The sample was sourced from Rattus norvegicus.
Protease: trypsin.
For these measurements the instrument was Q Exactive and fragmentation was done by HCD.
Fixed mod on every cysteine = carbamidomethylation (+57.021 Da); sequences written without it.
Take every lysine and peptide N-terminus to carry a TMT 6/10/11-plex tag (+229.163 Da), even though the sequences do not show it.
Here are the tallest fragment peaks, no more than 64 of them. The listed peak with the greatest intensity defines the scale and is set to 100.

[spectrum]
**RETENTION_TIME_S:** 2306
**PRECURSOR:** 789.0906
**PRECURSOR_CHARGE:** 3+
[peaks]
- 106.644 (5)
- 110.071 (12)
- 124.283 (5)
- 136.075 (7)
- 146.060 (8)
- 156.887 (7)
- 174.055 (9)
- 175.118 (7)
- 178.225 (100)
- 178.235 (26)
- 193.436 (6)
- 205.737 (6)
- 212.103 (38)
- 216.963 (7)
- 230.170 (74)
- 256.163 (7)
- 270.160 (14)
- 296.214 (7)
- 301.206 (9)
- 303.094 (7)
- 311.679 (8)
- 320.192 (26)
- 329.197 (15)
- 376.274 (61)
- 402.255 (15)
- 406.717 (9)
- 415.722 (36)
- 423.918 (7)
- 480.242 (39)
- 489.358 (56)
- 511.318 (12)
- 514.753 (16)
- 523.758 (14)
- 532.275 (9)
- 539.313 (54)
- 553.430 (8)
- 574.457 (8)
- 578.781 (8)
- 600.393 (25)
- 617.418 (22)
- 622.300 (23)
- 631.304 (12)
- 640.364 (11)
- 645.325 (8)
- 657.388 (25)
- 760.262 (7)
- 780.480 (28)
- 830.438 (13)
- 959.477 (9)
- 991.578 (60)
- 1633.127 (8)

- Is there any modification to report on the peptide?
  Yes. To be listed: oxidation to kynurenine on W5.

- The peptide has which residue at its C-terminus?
  Lysine (K).

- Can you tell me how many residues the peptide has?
  16 amino acid residues.

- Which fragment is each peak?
  376.274 y1 +K; 489.358 y2 +L; 617.418 y3 +Q; 780.480 y4 +Y; 991.578 y6 +PN; 301.206 b1 +A; 402.255 b2 +T; 539.313 b3 +H; 270.160 b3(2+); 640.364 b4 +T; 830.438 b5 +W(+3.99); 415.722 b5(2+); 959.477 b6 +E; 480.242 b6(2+); 523.758 b7(2+) +S; 631.304 b9(2+) +QS; 600.393 y3-NH3; 311.679 b4-H2O(2+); 406.717 b5-H2O(2+); 514.753 b7-H2O(2+); 578.781 b8-H2O(2+); 622.300 b9-H2O(2+); 511.318 a3; 212.103 int(PN); 110.071 immonium H; 136.075 immonium Y; 230.170 whole tag

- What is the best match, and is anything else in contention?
  ATHTW(+3.99)ESQSLPNYQLK
ID confidence: 0.90